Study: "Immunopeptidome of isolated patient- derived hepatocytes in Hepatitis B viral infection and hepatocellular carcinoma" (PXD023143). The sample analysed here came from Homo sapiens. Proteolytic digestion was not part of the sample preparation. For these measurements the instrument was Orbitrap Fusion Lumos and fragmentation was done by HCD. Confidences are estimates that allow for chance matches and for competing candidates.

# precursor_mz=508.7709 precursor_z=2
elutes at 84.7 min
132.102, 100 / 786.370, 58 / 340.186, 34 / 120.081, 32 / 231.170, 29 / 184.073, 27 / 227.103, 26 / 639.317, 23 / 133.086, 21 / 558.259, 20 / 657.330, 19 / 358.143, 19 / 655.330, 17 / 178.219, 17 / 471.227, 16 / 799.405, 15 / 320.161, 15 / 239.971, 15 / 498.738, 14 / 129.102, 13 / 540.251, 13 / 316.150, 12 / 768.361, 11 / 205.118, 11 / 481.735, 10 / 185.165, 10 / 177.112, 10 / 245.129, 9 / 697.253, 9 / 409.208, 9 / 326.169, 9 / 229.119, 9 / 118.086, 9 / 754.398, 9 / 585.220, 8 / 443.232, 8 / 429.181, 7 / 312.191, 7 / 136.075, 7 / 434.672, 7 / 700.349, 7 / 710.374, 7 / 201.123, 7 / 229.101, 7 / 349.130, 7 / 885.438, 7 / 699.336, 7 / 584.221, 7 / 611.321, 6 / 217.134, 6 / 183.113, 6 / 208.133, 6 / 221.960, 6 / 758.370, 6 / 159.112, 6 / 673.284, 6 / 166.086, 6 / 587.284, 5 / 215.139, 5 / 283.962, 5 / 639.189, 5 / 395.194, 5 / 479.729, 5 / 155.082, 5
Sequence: MPEISVEVL
Estimated confidence: probable
Molecular formula: C45H77N9O15S
Monoisotopic mass: 1015.5260 Da
Intensity explained: 46%
Cleavages seen: 7 of 8
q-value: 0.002
Taxon: Homo sapiens
Peak annotations:
132.102, 100 <y1> / 786.370, 58 <b7> / 340.186, 34 <internal-PEI> / 120.081, 32 <unknown> / 231.170, 29 <y2> / 184.073, 27 <unknown> / 227.103, 26 <unknown> / 639.317, 23 <b6-H2O> / 133.086, 21 <unknown> / 558.259, 20 <b5> / 657.330, 19 <b6> / 358.143, 19 <b3> / 655.330, 17 <internal-PEISVE> / 178.219, 17 <unknown> / 471.227, 16 <b4> / 799.405, 15 <unknown> / 320.161, 15 <unknown> / 239.971, 15 <unknown> / 498.738, 14 <unknown> / 129.102, 13 <unknown> / 540.251, 13 <b5-H2O> / 316.150, 12 <internal-SVE> / 768.361, 11 <b7-H2O> / 205.118, 11 <unknown> / 481.735, 10 <unknown> / 185.165, 10 <unknown> / 177.112, 10 <unknown> / 245.129, 9 <unknown> / 697.253, 9 <unknown> / 409.208, 9 <unknown> / 326.169, 9 <unknown> / 229.119, 9 <unknown> / 118.086, 9 <unknown> / 754.398, 9 <unknown> / 585.220, 8 <unknown> / 443.232, 8 <a4> / 429.181, 7 <unknown> / 312.191, 7 <unknown> / 136.075, 7 <unknown> / 434.672, 7 <unknown> / 700.349, 7 <unknown> / 710.374, 7 <unknown> / 201.123, 7 <unknown> / 229.101, 7 <b2> / 349.130, 7 <unknown> / 885.438, 7 <b8> / 699.336, 7 <unknown> / 584.221, 7 <unknown> / 611.321, 6 <unknown> / 217.134, 6 <unknown> / 183.113, 6 <unknown> / 208.133, 6 <unknown> / 221.960, 6 <unknown> / 758.370, 6 <a7> / 159.112, 6 <unknown> / 673.284, 6 <unknown> / 166.086, 6 <unknown> / 587.284, 5 <unknown> / 215.139, 5 <unknown> / 283.962, 5 <unknown> / 639.189, 5 <unknown> / 395.194, 5 <unknown> / 479.729, 5 <unknown> / 155.082, 5 <unknown>